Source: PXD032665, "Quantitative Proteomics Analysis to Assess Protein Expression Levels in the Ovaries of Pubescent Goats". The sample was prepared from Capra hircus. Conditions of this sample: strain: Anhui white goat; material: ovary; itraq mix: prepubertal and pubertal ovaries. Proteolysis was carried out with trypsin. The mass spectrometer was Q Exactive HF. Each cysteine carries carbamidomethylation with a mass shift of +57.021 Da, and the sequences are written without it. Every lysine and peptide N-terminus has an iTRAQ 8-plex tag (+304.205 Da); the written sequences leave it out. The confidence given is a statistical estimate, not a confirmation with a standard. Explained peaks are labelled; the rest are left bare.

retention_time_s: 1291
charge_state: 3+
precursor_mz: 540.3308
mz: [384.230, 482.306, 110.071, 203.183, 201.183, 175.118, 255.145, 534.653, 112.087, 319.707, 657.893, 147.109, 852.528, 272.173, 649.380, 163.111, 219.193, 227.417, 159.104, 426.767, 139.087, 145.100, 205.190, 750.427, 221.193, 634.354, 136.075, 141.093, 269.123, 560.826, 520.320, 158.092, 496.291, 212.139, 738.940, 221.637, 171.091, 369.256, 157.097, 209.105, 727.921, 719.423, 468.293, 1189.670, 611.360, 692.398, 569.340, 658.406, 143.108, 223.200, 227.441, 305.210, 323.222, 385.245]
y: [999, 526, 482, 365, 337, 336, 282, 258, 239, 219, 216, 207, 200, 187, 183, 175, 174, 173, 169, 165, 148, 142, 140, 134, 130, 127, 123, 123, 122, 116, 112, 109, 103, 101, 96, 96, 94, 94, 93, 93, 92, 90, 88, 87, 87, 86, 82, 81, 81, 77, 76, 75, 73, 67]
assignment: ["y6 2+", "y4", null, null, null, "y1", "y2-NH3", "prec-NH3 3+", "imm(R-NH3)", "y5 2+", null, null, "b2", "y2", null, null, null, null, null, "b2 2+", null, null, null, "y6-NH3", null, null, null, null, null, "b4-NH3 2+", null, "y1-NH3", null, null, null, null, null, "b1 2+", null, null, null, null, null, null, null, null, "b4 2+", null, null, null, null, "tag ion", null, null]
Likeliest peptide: KDERPIPR
How sure: very high
Modified residues: only the fixed ones; Formula: C57[13C]14H123N21[15N]2O19; Bonds covered: 6 of 7; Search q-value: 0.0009; Stretches of unproven order: P5-I6